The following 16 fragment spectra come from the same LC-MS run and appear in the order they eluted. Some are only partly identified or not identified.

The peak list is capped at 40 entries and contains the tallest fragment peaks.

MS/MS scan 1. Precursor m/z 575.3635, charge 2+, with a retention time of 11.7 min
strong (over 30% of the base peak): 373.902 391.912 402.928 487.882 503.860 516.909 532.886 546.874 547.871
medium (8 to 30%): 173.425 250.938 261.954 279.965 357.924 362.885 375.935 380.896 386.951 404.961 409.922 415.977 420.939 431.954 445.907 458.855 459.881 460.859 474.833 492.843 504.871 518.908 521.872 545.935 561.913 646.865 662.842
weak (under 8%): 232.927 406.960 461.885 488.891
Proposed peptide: unidentified

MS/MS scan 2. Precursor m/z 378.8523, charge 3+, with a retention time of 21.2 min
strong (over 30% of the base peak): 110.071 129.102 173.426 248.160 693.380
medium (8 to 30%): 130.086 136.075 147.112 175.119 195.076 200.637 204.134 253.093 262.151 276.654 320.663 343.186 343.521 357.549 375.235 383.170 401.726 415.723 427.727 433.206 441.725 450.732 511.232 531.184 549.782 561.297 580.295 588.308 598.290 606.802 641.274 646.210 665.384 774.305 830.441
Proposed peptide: LKDHYDDTK (fairly confident, 85%)
Molecular formula: C49H75N13O18
Bonds covered: 4 of 8
Order not fixed by the main ion series: K2-H4, Y5-D7
Fragment assignments:
147.112 y1 +K
248.160 y2 +T
641.274 y5 +YDD
511.232 y8^2 +KDH
129.102 y1-18
130.086 y1-17
320.663 b5-17^2
531.184 int(DHYD)
110.071 immonium H
136.075 immonium Y
Probably co-isolated: QRGTHIHPGNNVGK (4+, m/z 379.45): y2 204.134, b5 580.295, y6 588.308, b6 693.380, b7 830.441

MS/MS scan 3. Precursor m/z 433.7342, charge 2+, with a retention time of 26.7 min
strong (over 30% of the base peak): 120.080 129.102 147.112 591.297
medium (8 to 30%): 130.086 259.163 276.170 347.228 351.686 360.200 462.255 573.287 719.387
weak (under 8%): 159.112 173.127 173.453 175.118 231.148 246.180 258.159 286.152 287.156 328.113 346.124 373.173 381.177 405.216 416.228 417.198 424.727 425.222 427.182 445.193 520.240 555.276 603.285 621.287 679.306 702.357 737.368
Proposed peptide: QYLDTVK (tentative, 55%)
Fragment assignments:
147.112 y1 +K
246.180 y2 +V
347.228 y3 +T
462.255 y4 +D
405.216 b3 +QYL
520.240 b4 +D
621.287 b5 +T
129.102 y1-18
130.086 y1-17
424.727 parent-18^2
425.222 parent-17^2

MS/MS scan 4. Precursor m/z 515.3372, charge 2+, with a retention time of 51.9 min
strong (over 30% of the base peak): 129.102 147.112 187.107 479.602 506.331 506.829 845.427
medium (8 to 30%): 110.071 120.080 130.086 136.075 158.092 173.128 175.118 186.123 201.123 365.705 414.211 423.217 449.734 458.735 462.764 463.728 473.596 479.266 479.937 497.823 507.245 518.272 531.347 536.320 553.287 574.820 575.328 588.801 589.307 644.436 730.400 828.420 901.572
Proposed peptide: KGTVILATVK (fairly confident, 85%)
Molecular formula: C47H88N12O13
Bonds covered: 5 of 9
Order not fixed by the main ion series: T3-V4, L6-V9
Fragment assignments:
147.112 y1 +K
531.347 y5
644.436 y6 +I
901.572 y9 +GTV
186.123 b2 +KG
129.102 y1-18
130.086 y1-17
506.331 parent-18^2
506.829 parent-17^2

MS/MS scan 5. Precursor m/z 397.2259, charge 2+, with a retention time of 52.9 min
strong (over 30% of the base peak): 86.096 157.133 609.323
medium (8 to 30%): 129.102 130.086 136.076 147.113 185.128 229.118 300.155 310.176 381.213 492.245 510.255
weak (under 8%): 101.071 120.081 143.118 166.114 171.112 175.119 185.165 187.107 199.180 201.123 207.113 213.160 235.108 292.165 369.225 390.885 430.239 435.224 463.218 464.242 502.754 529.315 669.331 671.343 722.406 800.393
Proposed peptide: ALVEAYK (confident, 98%)
Molecular formula: C37H60N8O11
Bonds covered: 6 of 6
Order not fixed by the main ion series: none
Fragment assignments:
147.113 y1 +K
310.176 y2 +Y
381.213 y3 +A
510.255 y4 +E
609.323 y5 +V
722.406 y6 +L
185.128 b2 +AL
129.102 y1-18
130.086 y1-17
292.165 y2-18
492.245 y4-18
157.133 a2
185.165 int(LV-28)
201.123 int(VE-28)
207.113 int(AY-28)
213.160 int(LV)
229.118 int(VE)
235.108 int(AY)
300.155 int(VEA)
463.218 int(VEAY)
86.096 immonium L/I
136.076 immonium Y

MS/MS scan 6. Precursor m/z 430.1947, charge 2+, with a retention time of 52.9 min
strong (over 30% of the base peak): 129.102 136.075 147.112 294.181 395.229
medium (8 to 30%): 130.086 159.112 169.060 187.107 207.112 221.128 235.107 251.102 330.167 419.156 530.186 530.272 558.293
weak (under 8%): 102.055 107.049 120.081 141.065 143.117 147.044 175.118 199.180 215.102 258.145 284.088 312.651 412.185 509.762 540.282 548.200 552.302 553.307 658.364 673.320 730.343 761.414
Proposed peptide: EGDYTFK (confident, 99%)
Molecular formula: C39H54N8O14
Bonds covered: 6 of 6
Order not fixed by the main ion series: none
Fragment assignments:
147.112 y1 +K
294.181 y2 +F
395.229 y3 +T
558.293 y4 +Y
673.320 y5 +D
730.343 y6 +G
129.102 y1-18
130.086 y1-17
540.282 y4-18
169.060 b2-18
284.088 b3-18
548.200 b5-18
102.055 a1
412.185 int(YTF)
120.081 immonium F
136.075 immonium Y

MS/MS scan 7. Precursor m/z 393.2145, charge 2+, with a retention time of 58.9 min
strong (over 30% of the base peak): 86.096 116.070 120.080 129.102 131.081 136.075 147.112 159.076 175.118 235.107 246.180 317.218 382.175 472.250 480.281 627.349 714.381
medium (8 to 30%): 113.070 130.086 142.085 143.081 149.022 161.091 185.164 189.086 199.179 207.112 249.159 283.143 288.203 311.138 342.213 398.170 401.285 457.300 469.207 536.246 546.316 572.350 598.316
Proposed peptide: ASFYAVK (confident, 98%)
Molecular formula: C38H56N8O10
Bonds covered: 6 of 6
Order not fixed by the main ion series: none
Fragment assignments:
147.112 y1 +K
246.180 y2 +V
317.218 y3 +A
480.281 y4 +Y
627.349 y5 +F
714.381 y6 +S
159.076 b2 +AS
469.207 b4 +FY
129.102 y1-18
130.086 y1-17
131.081 a2
207.112 int(SF-28)
235.107 int(SF)
283.143 int(FY-28)
311.138 int(FY)
382.175 int(FYA)
398.170 int(SFY)
120.080 immonium F
136.075 immonium Y

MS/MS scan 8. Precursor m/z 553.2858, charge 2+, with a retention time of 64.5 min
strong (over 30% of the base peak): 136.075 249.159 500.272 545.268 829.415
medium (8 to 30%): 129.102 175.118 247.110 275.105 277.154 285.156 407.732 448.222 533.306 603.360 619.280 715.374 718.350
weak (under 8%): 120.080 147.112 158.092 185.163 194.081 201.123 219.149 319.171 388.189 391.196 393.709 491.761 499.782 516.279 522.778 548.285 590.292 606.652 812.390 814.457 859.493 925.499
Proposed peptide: YLNGIPEGSR (fairly confident, 95%)
Molecular formula: C48H76N14O16
Bonds covered: 6 of 9
Order not fixed by the main ion series: Y1-L2, P6-E7, G8-S9
Fragment assignments:
175.118 y1 +R
319.171 y3 +GS
545.268 y5 +PE
715.374 y7 +GI
829.415 y8 +N
277.154 b2 +YL
391.196 b3 +N
448.222 b4 +G
158.092 y1-17
812.390 y8-17
249.159 a2
285.156 int(LNG)
136.075 immonium Y

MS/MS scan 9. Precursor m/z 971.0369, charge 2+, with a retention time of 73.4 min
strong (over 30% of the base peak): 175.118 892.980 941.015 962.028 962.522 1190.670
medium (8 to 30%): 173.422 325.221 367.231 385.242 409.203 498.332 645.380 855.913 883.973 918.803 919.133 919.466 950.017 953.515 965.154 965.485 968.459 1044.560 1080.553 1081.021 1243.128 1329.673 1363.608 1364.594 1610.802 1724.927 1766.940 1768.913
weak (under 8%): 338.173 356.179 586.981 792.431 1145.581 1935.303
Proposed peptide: unidentified

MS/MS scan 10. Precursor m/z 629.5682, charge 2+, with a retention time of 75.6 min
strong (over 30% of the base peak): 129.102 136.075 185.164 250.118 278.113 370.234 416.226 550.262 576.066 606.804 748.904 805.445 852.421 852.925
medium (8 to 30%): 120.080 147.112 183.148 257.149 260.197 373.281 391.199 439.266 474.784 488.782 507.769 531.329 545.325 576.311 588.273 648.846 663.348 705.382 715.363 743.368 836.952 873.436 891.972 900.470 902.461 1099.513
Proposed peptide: no confident match

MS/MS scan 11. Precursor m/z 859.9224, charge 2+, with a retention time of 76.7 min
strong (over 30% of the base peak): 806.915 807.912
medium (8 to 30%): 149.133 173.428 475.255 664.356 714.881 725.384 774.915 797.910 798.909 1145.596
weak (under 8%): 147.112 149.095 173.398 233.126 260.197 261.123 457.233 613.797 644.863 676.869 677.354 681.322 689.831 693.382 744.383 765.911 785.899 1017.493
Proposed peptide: unassigned

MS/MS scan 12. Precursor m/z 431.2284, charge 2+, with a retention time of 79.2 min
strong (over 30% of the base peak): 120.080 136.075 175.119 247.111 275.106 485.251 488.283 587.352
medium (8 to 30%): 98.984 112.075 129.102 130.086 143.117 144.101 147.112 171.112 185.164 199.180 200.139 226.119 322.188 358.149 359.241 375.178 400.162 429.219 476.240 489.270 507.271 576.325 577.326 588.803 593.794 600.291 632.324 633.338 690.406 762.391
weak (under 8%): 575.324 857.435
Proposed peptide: C[+58.0055]LVEIAR (leaning, 70%)
Fragment assignments:
175.119 y1 +R
359.241 y3 +IA
488.283 y4 +E
587.352 y5 +V
275.106 b2 +C[+58.0055]L
247.111 a2

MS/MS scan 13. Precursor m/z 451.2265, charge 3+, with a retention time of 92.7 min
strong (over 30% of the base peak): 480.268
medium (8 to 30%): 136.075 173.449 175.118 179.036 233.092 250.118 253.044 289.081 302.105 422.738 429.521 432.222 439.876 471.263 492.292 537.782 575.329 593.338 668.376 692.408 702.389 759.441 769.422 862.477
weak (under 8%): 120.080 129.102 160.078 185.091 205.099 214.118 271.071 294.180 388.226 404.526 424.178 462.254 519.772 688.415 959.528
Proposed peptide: no peptide assigned

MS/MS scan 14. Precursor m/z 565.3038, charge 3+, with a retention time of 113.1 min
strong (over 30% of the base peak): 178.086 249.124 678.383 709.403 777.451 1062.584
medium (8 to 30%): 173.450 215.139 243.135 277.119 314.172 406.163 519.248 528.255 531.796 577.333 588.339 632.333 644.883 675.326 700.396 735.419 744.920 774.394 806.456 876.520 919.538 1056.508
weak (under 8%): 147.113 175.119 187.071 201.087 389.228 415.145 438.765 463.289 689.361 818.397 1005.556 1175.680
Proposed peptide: not identified

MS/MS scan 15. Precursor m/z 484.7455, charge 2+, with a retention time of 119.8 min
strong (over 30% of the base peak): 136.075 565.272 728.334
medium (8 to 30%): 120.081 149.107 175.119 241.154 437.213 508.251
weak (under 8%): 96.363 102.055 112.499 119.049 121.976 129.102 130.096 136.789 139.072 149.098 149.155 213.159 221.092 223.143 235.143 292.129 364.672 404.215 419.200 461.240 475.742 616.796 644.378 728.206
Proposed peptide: no reliable match

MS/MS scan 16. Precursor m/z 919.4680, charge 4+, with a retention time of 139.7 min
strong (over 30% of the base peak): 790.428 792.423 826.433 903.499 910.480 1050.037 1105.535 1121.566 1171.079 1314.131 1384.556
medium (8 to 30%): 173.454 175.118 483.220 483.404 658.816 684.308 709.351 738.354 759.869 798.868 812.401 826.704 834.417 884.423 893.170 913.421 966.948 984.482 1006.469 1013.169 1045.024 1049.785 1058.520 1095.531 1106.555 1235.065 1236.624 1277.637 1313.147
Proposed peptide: AGSDERYQVVQTVTGGYTKLADVDAFLGEVGTTVK (tentative, 60%)
Fragment assignments:
790.428 y8
903.499 y9 +L
1236.624 y12 +DAF
1121.566 y22^2
1006.469 b9
1105.535 b10 +V
1277.637 b24^2
1313.147 b25^2 +A
658.816 b12-18^2

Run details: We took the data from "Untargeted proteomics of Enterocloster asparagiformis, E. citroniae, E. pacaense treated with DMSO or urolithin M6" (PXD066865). Recorded for this sample: material: cell lysate; treatment: vehicle (DMSO); time: 4 h. Proteolysis was carried out with trypsin. Data were collected on Orbitrap Fusion.